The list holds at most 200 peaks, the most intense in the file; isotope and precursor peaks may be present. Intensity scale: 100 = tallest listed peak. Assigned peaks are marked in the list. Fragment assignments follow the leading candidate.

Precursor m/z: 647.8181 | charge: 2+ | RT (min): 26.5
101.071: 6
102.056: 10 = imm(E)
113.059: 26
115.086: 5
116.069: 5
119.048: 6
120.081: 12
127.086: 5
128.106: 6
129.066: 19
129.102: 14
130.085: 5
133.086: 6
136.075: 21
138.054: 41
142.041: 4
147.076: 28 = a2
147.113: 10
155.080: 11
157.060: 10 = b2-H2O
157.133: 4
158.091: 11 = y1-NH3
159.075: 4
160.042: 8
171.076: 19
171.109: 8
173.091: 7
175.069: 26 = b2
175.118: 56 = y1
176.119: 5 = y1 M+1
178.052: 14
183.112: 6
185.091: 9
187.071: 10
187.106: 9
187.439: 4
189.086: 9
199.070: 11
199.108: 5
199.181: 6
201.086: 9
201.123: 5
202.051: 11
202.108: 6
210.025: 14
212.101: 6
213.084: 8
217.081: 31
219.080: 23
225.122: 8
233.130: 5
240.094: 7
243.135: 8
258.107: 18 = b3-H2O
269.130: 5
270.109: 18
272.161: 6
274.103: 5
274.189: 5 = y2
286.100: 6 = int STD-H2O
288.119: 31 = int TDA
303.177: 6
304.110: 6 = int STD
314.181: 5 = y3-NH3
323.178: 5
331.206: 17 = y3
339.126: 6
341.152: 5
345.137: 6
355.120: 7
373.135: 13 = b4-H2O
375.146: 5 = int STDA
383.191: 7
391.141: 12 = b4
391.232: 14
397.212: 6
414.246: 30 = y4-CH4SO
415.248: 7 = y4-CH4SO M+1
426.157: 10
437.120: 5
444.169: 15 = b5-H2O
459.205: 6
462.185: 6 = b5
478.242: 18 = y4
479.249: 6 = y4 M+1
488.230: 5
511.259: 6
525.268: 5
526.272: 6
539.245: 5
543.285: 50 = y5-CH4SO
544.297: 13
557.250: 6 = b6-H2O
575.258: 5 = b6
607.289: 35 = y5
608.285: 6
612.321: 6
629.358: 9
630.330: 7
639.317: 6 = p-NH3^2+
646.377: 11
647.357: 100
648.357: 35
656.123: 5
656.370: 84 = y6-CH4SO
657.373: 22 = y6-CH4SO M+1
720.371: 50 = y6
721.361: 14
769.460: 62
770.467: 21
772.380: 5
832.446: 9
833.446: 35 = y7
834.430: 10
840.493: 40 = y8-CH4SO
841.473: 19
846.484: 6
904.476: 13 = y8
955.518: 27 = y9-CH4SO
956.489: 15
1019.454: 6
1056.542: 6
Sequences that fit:
* SSTDALIEM(+15.99)GVR, 99%
Theoretical neutral mass: 1293.6235 Da | Error: -1.4 ppm | Matched intensity: 42% | Cleavages seen: 9 of 11 | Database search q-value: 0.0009 | From protein: HECT-type E3 ubiquitin transferase (Herc1, E9PZP8) | Location: 152-163

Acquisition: Species sampled: Mus musculus. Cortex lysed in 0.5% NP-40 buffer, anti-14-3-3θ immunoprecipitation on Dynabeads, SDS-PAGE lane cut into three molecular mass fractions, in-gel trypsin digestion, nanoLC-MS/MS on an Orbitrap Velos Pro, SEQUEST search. Recorded for this sample: material: cerebral cortex; genotype: 14-3-3θ S232D knock-in; sex: male; time: 3 months of age; extract: anti-14-3-3θ immunoprecipitation. Proteolysis: trypsin. The measurements used LTQ Orbitrap Velos as the mass spectrometer and HCD for fragmentation.